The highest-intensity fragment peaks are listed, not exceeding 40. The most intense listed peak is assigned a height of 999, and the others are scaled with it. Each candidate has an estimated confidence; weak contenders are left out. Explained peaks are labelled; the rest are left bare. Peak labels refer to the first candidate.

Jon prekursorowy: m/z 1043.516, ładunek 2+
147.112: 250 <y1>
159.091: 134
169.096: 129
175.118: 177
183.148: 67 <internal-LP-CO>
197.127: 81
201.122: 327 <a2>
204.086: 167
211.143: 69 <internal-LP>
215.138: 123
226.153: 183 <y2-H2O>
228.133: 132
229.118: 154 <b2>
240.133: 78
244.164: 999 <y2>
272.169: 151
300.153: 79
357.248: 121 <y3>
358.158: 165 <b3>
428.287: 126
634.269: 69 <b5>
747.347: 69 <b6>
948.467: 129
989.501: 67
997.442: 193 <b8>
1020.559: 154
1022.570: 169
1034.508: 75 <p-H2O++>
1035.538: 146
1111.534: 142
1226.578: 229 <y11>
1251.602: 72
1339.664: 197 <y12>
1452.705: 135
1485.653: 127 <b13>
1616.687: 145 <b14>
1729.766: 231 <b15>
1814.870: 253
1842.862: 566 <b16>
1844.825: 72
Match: DIEFELLDYGPNGMLLPK + a sodium ion in place of a proton (+21.982 Da) (site open), good
Neutral mass: 2085.017 Da

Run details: The digest was prepared with trypsin.